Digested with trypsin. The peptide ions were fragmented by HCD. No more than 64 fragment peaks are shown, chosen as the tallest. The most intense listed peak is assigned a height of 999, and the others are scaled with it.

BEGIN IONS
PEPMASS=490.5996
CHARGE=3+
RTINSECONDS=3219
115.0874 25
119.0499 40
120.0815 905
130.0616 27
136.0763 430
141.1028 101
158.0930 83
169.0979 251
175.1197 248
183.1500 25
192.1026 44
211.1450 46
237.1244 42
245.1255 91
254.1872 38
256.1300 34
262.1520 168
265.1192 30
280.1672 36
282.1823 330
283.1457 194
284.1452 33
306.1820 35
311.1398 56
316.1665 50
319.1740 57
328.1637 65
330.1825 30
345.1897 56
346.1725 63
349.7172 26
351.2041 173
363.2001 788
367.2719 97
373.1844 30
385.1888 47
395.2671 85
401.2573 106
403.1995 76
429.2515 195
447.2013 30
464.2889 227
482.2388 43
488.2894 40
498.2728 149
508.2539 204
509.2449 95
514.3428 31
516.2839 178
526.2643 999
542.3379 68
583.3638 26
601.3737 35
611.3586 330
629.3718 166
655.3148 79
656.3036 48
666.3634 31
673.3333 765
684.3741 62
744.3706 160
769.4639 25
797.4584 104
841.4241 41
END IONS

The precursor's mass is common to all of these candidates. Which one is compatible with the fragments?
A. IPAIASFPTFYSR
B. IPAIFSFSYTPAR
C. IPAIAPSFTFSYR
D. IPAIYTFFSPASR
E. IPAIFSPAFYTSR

E, i.e. IPAIFSPAFYTSR.

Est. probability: 99%
Peak annotations: 526.2643 y4, 120.0815 imm F, 363.2001 y3, 673.3333 y5, 136.0763 imm Y, 282.1823 b3, 611.3586 b6-H2O, 169.0979 int PA, 175.1197 y1, 508.2539 y4-H2O, 429.2515 int PAIF, 283.1457 int FY-CO, 516.2839 int PAIFS, 262.1520 y2, 629.3718 b6, 744.3706 y6, 797.4584 b8, 141.1028 int PA-CO, 367.2719 a4, 245.1255 y2-NH3, 395.2671 b4, 158.0930 y1-NH3, 403.1995 int FSPA, 542.3379 b5, 328.1637 y5-H2O 2+, 346.1725 y3-NH3, 311.1398 int FY, 345.1897 y3-H2O, 316.1665 int PAF, 656.3036 y5-NH3, 211.1450 b2, 237.1244 int YT-CO, 841.4241 y7, 254.1872 a3, 601.3737 a6, 256.1300 int SPA, 514.3428 a5, 265.1192 int YT, 183.1500 a2, 769.4639 a8